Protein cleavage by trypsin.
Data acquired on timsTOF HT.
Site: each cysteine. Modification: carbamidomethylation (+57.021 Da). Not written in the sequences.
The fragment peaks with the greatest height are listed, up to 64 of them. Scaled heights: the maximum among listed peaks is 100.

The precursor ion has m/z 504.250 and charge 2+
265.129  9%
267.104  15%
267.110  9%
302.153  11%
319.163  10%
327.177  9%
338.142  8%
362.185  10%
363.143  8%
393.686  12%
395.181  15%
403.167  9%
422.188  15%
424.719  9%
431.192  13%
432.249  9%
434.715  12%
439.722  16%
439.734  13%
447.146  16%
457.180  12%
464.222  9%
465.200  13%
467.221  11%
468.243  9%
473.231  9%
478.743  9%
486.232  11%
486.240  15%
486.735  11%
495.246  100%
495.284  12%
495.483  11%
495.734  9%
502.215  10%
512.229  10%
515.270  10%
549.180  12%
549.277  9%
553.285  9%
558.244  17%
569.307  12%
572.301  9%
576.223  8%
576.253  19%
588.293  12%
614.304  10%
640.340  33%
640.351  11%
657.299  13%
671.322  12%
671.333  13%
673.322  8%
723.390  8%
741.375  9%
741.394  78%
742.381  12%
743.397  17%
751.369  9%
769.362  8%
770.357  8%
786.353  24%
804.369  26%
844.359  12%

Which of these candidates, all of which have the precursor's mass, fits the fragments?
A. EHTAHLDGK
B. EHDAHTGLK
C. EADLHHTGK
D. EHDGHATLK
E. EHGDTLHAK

Select A (EHTAHLDGK).

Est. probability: 99%
Peak annotations: y3+ +DGK = 319.163; y4+ +L = 432.249; y5+ +H = 569.307; y6+ +A = 640.340; y7+ +T = 741.394; y8++ +H = 439.734; b2+ +EH = 267.110; b5+ +TAH = 576.253; b7+ +LD = 804.369; b8++ +G = 431.192; y7-H2O+ = 723.390; b5-H2O+ = 558.244; b6-H2O+ = 671.322; b7-H2O+ = 786.353; b7-H2O++ = 393.686; b8-H2O++ = 422.188; precursor-H2O++ = 495.246; precursor-NH3++ = 495.734